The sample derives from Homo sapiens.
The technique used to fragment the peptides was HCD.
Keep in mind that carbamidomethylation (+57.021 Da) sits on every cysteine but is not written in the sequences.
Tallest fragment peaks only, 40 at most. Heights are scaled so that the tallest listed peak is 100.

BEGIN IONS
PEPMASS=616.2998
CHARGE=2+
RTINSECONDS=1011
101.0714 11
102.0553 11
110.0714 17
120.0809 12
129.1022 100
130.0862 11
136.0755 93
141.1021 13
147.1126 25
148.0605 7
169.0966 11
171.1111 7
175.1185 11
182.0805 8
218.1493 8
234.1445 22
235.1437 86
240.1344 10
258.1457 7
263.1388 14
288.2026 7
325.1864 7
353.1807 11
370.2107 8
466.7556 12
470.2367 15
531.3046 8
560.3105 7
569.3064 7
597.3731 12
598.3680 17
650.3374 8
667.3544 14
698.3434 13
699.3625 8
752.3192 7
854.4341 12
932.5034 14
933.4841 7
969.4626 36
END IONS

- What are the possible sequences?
    YVDGVEVHN[Deamidated]AK (almost certain, 99%)

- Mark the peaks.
  129.1022 (y1-H2O); 136.0755 (imm. Y); 235.1437 (a2); 969.4626 (y9); 147.1126 (y1); 110.0714 (imm. H); 470.2367 (y4); 263.1388 (b2); 698.3434 (y6); 854.4341 (y8); 102.0553 (imm. E); 130.0862 (y1-NH3); 218.1493 (y2); 569.3064 (y5)

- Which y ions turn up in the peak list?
  y1, y2, y4, y5, y6, y8 and y9.